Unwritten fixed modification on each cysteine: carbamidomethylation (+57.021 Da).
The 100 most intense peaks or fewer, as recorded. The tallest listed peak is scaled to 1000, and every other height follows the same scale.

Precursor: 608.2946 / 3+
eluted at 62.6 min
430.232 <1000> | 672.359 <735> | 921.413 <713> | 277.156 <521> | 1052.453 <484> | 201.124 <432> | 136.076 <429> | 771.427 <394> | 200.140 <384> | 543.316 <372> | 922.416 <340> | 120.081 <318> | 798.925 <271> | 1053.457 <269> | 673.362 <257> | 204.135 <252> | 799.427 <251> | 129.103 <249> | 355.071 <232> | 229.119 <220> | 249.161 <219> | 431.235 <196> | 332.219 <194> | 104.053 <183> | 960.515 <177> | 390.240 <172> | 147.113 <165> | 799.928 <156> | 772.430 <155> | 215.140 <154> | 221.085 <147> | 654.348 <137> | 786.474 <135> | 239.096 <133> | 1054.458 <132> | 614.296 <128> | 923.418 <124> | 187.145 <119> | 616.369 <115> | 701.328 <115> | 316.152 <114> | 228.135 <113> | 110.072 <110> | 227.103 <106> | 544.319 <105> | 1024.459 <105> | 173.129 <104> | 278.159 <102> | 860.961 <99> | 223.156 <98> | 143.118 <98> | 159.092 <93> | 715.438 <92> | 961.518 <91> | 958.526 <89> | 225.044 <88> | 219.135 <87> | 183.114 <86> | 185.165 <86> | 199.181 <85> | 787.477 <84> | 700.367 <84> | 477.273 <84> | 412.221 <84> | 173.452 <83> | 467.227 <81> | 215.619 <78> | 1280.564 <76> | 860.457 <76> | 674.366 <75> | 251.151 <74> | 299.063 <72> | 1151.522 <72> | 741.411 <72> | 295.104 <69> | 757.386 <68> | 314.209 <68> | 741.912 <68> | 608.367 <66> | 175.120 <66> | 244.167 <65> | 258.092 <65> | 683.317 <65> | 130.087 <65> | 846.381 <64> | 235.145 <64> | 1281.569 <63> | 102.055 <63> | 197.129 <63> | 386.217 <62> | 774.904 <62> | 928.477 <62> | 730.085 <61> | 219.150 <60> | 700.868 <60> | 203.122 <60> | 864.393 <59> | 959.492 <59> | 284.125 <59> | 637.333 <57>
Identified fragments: 102.055 immonium E | 104.053 immonium M | 110.072 immonium H | 120.081 immonium F | 129.103 y1-H2O+ | 130.087 y1-NH3+ | 136.076 immonium Y | 147.113 y1+ | 187.145 internal LT-CO | 197.129 internal LT-H2O | 201.124 a2+ | 204.135 y2+ | 215.140 internal LT | 215.619 y4++ | 227.103 internal PE | 229.119 b2+ | 284.125 internal PEG | 316.152 y3-NH3+ | 386.217 y7++ | 412.221 y4-H2O+ | 430.232 y4+ | 431.235 y4+ isotope | 467.227 b4+ | 543.316 y5+ | 544.319 y5+ isotope | 614.296 b5+ | 654.348 y6-H2O+ | 672.359 y6+ | 673.362 y6+ isotope | 674.366 y6+ 2nd isotope | 683.317 b6-H2O+ | 701.328 b6+ | 771.427 y7+ | 772.430 y7+ isotope | 846.381 b7-H2O+ | 864.393 b7+ | 921.413 b8+ | 922.416 b8+ isotope | 923.418 b8+ 2nd isotope | 959.492 y9+ | 1024.459 a9+ | 1052.453 b9+ | 1053.457 b9+ isotope | 1054.458 b9+ 2nd isotope | 1151.522 b10+ | 1280.564 b11+ | 1281.569 b11+ isotope
Leading candidate: DLTHFSYGMVELPEGK [0.99]
Modified residues: none | Calculated mass: 1821.8607 Da | Bonds covered: 12 of 15 | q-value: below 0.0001 | Measured neutral mass: 1821.862 Da | Residues the ladder does not order: D1-L2, T3-H4, P13-E14

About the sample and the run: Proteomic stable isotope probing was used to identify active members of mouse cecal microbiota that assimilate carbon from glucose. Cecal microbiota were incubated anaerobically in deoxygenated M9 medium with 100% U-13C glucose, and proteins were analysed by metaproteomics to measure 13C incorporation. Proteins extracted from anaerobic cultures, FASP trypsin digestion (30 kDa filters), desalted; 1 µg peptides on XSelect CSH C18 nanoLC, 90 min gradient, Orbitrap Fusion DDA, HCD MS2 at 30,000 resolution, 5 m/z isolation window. Conditions of this sample: organism: mouse cecal microbiota; treatment: 100% U-13C glucose labelling; medium: deoxygenated M9 medium with 0.3 g/L sodium thioglycolate; setting: anaerobic incubation. Proteins were cut into peptides with trypsin. The instrument was Orbitrap Fusion Lumos, and the fragmentation method was HCD.